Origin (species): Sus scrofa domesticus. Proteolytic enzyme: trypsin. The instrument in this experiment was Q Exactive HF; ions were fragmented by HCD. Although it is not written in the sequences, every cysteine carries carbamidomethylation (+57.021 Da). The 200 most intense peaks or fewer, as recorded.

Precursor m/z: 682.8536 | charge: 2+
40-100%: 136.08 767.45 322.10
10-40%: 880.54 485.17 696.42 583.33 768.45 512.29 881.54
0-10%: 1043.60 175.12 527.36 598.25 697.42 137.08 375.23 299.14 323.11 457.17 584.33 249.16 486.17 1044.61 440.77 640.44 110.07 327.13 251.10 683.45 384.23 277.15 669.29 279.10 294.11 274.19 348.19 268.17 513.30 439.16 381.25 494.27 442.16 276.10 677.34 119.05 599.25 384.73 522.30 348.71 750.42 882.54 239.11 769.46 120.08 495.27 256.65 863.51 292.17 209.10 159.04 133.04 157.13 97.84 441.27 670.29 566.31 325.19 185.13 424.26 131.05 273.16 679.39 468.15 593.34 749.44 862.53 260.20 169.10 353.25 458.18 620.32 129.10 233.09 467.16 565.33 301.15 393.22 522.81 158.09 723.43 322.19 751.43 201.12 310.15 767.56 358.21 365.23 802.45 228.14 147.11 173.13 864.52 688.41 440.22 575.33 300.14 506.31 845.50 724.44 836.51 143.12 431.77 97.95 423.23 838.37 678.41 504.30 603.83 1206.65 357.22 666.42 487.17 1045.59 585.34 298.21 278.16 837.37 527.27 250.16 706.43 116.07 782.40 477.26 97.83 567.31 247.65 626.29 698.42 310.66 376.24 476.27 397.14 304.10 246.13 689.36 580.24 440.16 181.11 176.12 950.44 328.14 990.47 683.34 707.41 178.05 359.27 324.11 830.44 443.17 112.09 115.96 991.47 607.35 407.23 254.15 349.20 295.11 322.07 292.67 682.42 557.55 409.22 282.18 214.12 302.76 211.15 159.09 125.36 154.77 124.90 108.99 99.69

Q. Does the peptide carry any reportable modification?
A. Yes; carbamylation on the N-terminus.

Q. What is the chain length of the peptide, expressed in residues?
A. A total of 11 residues.

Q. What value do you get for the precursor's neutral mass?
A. Applying (m/z − 1.00728) × 2 yields 1363.693 Da.

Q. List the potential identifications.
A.
1. [+43.0058]-DYYLALAHTVR (fairly confident, 90%)

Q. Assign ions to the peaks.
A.
175.12  y1
274.19  y2
375.23  y3
512.29  y4
583.33  y5
292.17  y5++
696.42  y6
348.71  y6++
767.45  y7
384.23  y7++
880.54  y8
440.77  y8++
1043.60  y9
522.30  y9++
603.83  y10++
159.04  b1
322.10  b2
485.17  b3
598.25  b4
669.29  b5
990.47  b8
158.09  y1-NH3
357.22  y3-H2O
358.21  y3-NH3
495.27  y4-NH3
565.33  y5-H2O
566.31  y5-NH3
678.41  y6-H2O
679.39  y6-NH3
749.44  y7-H2O
750.42  y7-NH3
862.53  y8-H2O
863.51  y8-NH3
431.77  y8-H2O++
304.10  b2-H2O
467.16  b3-H2O
580.24  b4-H2O
131.05  a1
294.11  a2
457.17  a3
157.13  internal LA-CO
173.13  internal TV-CO
181.11  internal AH-CO
185.13  internal LA
201.12  internal TV
209.10  internal AH
239.11  internal HT
249.16  internal YL-CO
277.15  internal YL
298.21  internal LAL
299.14  internal YY-CO
310.15  internal AHT
322.19  internal LAH
327.13  internal YY
348.19  internal YLA
393.22  internal ALAH
409.22  internal AHTV
423.23  internal LAHT
440.22  internal YYL
110.07  H immonium
112.09  R-NH3 immonium
136.08  Y immonium
137.08  Y immonium M+1
176.12  y1 M+1
250.16  internal YL-CO M+1
278.16  internal YL M+1
292.67  y5++ M+1
295.11  a2 M+1
300.14  internal YY-CO M+1
323.11  b2 M+1
324.11  b2 M+2
328.14  internal YY M+1
376.24  y3 M+1
384.73  y7++ M+1
441.27  y8++ M+1
458.18  a3 M+1
486.17  b3 M+1
487.17  b3 M+2
513.30  y4 M+1
522.81  y9++ M+1
567.31  y5-NH3 M+1
584.33  y5 M+1
585.34  y5 M+2
599.25  b4 M+1
670.29  b5 M+1
697.42  y6 M+1
698.42  y6 M+2
751.43  y7-NH3 M+1
768.45  y7 M+1
769.46  y7 M+2
864.52  y8-NH3 M+1
881.54  y8 M+1
882.54  y8 M+2
991.47  b8 M+1
1044.61  y9 M+1

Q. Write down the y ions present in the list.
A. y1, y2, y3, y4, y5, y6, y7, y8, y9 and y10.